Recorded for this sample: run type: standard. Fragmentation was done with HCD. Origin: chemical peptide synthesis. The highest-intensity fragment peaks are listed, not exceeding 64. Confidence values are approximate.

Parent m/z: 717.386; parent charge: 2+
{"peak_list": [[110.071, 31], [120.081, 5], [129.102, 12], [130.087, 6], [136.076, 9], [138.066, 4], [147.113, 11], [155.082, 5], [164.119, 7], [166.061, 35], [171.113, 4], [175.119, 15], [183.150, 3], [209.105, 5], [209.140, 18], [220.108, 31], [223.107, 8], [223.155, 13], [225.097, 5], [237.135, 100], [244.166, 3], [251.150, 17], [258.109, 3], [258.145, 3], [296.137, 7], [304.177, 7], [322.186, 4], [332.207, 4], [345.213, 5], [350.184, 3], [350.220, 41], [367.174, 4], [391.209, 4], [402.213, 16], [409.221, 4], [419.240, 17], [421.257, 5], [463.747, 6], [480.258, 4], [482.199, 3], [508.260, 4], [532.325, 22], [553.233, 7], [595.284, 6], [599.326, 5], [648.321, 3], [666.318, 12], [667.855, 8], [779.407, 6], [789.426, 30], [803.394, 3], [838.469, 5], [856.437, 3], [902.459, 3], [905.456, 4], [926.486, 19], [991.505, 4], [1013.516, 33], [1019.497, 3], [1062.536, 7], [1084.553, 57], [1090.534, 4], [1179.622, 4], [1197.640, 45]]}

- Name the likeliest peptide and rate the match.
  VHLASHAGELPFR (0.99)

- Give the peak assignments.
  H immonium = 110.071, F immonium = 120.081, y1 = 175.119, int(HA) = 209.105, a2 = 209.140, int(HL-CO) = 223.155, int(SH) = 225.097, b2 = 237.135, int(HL) = 251.150, int(AGE) = 258.109, int(ASH) = 296.137, y2-H2O = 304.177, y2 = 322.186, b3-H2O = 332.207, b3 = 350.220, int(ASHA) = 367.174, y3-NH3 = 402.213, int(HLAS) = 409.221, y3 = 419.240, b4 = 421.257, y8++ = 463.747, y4 = 532.325, y11++ = 599.326, y12++ = 667.855, y7 = 789.426, b9 = 902.459, y8 = 926.486, y9 = 1013.516, y10 = 1084.553, y11-H2O = 1179.622, y11 = 1197.640

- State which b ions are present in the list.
  b2, b3, b4 and b9.

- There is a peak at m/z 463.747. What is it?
  m/z 463.747: y8++, the last 8 residues (HAGELPFR), charge 2+.